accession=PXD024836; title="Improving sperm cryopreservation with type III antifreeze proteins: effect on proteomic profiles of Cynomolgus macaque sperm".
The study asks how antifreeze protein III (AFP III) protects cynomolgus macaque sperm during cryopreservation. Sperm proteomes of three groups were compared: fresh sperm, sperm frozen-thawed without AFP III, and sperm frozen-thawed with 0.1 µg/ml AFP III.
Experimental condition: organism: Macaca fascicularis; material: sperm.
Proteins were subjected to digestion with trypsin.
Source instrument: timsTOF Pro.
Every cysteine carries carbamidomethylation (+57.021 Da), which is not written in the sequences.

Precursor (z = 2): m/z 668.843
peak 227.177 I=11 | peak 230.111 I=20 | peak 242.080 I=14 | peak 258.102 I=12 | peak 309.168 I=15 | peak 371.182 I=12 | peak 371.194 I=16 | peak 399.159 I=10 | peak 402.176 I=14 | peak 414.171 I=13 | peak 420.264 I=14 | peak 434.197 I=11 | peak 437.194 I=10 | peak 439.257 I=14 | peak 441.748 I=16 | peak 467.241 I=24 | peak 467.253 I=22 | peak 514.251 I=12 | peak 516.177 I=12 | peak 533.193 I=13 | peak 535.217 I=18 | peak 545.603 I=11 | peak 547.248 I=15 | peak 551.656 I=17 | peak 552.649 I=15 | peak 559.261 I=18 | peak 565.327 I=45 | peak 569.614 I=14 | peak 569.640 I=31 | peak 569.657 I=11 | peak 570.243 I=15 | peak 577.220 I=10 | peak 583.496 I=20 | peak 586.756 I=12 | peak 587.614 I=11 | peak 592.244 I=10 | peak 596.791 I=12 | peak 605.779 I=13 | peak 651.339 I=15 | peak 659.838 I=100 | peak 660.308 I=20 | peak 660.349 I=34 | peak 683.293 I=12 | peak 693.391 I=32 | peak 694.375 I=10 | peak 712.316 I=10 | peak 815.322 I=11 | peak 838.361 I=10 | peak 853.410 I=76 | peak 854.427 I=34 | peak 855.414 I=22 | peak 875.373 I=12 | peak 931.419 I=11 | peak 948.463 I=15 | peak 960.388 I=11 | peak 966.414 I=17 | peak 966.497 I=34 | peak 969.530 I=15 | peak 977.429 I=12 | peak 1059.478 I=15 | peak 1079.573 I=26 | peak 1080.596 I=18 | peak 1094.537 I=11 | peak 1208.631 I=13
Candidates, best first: {"QELLCQFGTLK": 0.99}
Modifications: only the fixed ones; Theoretical neutral mass: 1335.6857 Da; Matched intensity: 40%; Backbone bonds with an ion: 6 of 10; Precursor neutral mass: 1335.671 Da; Stretches of unproven order: F7-K11
Peak identities:
peak 227.177 I=11 [none] | peak 230.111 I=20 [a2] | peak 242.080 I=14 [none] | peak 258.102 I=12 [b2] | peak 309.168 I=15 [none] | peak 371.182 I=12 [none] | peak 371.194 I=16 [b3] | peak 399.159 I=10 [none] | peak 402.176 I=14 [int(LCQ)] | peak 414.171 I=13 [none] | peak 420.264 I=14 [none] | peak 434.197 I=11 [int(QFGT)] | peak 437.194 I=10 [none] | peak 439.257 I=14 [none] | peak 441.748 I=16 [none] | peak 467.241 I=24 [none] | peak 467.253 I=22 [b4-NH3] | peak 514.251 I=12 [none] | peak 516.177 I=12 [none] | peak 533.193 I=13 [none] | peak 535.217 I=18 [none] | peak 545.603 I=11 [none] | peak 547.248 I=15 [none] | peak 551.656 I=17 [none] | peak 552.649 I=15 [none] | peak 559.261 I=18 [none] | peak 565.327 I=45 [y5] | peak 569.614 I=14 [none] | peak 569.640 I=31 [none] | peak 569.657 I=11 [none] | peak 570.243 I=15 [none] | peak 577.220 I=10 [none] | peak 583.496 I=20 [none] | peak 586.756 I=12 [none] | peak 587.614 I=11 [none] | peak 592.244 I=10 [none] | peak 596.791 I=12 [none] | peak 605.779 I=13 [none] | peak 651.339 I=15 [none] | peak 659.838 I=100 [prec-H2O++] | peak 660.308 I=20 [none] | peak 660.349 I=34 [prec-NH3++] | peak 683.293 I=12 [none] | peak 693.391 I=32 [y6] | peak 694.375 I=10 [none] | peak 712.316 I=10 [none] | peak 815.322 I=11 [none] | peak 838.361 I=10 [none] | peak 853.410 I=76 [y7] | peak 854.427 I=34 [none] | peak 855.414 I=22 [none] | peak 875.373 I=12 [none] | peak 931.419 I=11 [none] | peak 948.463 I=15 [none] | peak 960.388 I=11 [none] | peak 966.414 I=17 [none] | peak 966.497 I=34 [y8] | peak 969.530 I=15 [none] | peak 977.429 I=12 [none] | peak 1059.478 I=15 [b9-H2O] | peak 1079.573 I=26 [y9] | peak 1080.596 I=18 [none] | peak 1094.537 I=11 [none] | peak 1208.631 I=13 [y10]